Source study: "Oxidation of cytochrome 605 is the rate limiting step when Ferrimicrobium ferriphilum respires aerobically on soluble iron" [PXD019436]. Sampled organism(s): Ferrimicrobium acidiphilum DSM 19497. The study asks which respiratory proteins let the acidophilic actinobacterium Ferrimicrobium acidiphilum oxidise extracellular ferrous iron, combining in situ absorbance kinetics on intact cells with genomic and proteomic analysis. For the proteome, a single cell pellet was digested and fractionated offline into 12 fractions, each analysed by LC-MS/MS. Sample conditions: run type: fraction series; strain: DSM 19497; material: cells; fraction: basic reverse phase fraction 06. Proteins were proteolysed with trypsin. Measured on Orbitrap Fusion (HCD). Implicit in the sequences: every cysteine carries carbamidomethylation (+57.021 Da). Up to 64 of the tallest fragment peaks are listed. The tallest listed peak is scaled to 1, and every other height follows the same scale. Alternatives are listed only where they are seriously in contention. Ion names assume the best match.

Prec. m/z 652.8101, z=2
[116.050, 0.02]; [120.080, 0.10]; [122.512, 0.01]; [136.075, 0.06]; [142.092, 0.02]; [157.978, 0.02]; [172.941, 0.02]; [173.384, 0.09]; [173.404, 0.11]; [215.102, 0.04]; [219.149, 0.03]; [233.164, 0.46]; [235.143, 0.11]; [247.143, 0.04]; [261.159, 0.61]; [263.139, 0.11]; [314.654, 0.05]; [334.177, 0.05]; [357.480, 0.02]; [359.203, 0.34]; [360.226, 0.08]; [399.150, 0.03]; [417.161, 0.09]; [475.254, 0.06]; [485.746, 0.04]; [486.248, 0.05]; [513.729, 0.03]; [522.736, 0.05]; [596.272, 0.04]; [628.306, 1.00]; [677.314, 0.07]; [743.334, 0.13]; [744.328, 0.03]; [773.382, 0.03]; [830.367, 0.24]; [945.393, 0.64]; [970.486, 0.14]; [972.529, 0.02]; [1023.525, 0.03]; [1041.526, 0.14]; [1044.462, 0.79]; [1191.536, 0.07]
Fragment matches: y6 at 628.306; y10 at 1044.462; y9 at 945.393; b2 at 261.159; a2 at 233.164; y3 at 359.203; y8 at 830.367; y7 at 743.334; immonium F at 120.080; int VDSD at 417.161; b3 at 360.226; y11 at 1191.536; b6 at 677.314; b4 at 475.254; y10^2 at 522.736; y6^2 at 314.654; int FV at 247.143; y11^2 at 596.272; int VD at 215.102; y10-H2O^2 at 513.729; int FV-CO at 219.149
Best candidate: LFVDSDPGDPSR
Reliability: confident
Modifications: none
Molecular formula: C56H85N15O21
Precursor mass error: +0.9 ppm
Matched intensity: 81%
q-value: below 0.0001
Protein match: Neutral endopeptidase (pepO, A0A0D8FS07)
Position in protein: 131-142
Taxon: Ferrimicrobium acidiphilum
Order taken from the database: P7-D9, P10-R12